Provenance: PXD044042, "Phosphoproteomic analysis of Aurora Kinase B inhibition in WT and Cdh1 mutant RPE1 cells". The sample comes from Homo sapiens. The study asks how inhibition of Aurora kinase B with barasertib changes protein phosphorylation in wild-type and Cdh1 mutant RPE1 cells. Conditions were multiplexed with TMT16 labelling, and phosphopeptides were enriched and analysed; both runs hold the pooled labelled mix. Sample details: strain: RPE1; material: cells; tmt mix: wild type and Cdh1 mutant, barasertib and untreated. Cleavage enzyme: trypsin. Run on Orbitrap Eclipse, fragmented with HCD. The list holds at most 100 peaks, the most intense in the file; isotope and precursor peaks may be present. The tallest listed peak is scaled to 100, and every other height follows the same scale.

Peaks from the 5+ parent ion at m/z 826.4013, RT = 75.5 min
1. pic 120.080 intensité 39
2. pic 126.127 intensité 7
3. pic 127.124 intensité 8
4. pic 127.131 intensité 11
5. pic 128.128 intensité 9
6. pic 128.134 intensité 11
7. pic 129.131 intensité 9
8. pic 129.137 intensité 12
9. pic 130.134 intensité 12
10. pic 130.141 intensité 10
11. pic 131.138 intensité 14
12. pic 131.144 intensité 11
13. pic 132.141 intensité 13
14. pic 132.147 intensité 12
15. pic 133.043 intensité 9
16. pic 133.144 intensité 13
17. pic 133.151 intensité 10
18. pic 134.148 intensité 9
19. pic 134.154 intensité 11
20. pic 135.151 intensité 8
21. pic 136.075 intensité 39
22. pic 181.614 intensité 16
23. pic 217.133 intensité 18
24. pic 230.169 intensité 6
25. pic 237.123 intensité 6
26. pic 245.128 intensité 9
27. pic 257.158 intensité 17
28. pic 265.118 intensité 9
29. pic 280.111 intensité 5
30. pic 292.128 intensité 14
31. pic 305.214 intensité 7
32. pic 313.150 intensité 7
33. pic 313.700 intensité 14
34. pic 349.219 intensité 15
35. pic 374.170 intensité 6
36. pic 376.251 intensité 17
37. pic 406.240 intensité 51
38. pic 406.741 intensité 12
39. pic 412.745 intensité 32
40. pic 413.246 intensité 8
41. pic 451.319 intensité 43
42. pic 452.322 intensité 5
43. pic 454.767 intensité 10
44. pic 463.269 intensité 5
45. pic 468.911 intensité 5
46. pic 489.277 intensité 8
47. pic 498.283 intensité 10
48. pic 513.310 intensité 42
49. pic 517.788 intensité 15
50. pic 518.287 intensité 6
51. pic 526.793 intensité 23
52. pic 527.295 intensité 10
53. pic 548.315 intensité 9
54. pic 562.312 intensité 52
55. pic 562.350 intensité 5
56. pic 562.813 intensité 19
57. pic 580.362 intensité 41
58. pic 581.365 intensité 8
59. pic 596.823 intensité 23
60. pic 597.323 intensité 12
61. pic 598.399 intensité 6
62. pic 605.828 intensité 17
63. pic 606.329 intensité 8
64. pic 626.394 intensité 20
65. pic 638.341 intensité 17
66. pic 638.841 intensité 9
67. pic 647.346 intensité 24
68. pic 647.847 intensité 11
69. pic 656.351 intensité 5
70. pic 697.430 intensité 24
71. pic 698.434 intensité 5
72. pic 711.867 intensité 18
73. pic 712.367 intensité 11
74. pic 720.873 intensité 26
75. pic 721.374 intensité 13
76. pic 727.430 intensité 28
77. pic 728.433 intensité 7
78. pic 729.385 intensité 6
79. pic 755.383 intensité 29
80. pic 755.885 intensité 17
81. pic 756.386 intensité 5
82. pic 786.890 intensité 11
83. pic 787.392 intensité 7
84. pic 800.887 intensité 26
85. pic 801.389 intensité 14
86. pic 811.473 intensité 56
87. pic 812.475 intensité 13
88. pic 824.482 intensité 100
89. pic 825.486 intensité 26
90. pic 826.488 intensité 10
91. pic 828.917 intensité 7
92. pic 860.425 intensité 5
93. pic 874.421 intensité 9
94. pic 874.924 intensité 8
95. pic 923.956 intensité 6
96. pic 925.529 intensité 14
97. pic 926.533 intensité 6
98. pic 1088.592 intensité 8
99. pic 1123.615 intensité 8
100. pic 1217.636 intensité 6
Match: [+304.2071]-AHIANPSGASTEC[+57.0215]FVTDNADGTYQVEYTPFEK[+304.2071] (prob. 0.99)
Elemental formula: C169[13C]14H273N41[15N]4O61S; Theoretical neutral mass: 4126.9715 Da; Mass error: -0.3 ppm; Explained intensity: 90%; From protein: Filamin-B (FLNB, O75369); Location: 1268-1299
What each peak is: 451.319 y1, 580.362 y2, 727.430 y3, 824.482 y4, 412.745 y4++, 925.529 y5, 463.269 y5++, 1088.592 y6, 1217.636 y7, 376.251 b1, 513.310 b2, 257.158 b2++, 626.394 b3, 313.700 b3++, 697.430 b4, 349.219 b4++, 811.473 b5, 406.240 b5++, 454.767 b6++, 498.283 b7++, 526.793 b8++, 1123.615 b9, 562.312 b9++, 605.828 b10++, 656.351 b11++, 720.873 b12++, 800.887 b13++, 874.421 b14++, 923.956 b15++, 562.350 y2-H2O, 489.277 b7-H2O++, 517.788 b8-H2O++, 596.823 b10-H2O++, 647.346 b11-H2O++, 711.867 b12-H2O++, 598.399 a3, 217.133 int. PF-CO, 237.123 int. TY-CO, 245.128 int. PF, 265.118 int. TY, 292.128 int. YQ, 313.150 int. PSGA, 374.170 int. PFE, 120.080 imm(F), 133.043 imm(C(cam)), 136.075 imm(Y), 305.214 whole tag, 126.127 tag reporter, 127.124 tag reporter, 127.131 tag reporter, 128.128 tag reporter, 128.134 tag reporter, 129.131 tag reporter, 129.137 tag reporter, 130.134 tag reporter, 130.141 tag reporter, 131.138 tag reporter, 131.144 tag reporter, 132.141 tag reporter, 132.147 tag reporter, 133.144 tag reporter, 133.151 tag reporter, 134.148 tag reporter, 134.154 tag reporter, 135.151 tag reporter, 406.741 b5++ M+1, 413.246 y4++ M+1, 452.322 y1 M+1, 518.287 b8-H2O++ M+1, 527.295 b8++ M+1, 562.813 b9++ M+1, 581.365 y2 M+1, 597.323 b10-H2O++ M+1, 606.329 b10++ M+1, 647.847 b11-H2O++ M+1, 698.434 b4 M+1, 712.367 b12-H2O++ M+1, 721.374 b12++ M+1, 728.433 y3 M+1, 801.389 b13++ M+1, 812.475 b5 M+1, 825.486 y4 M+1, 826.488 y4 M+2, 874.924 b14++ M+1, 926.533 y5 M+1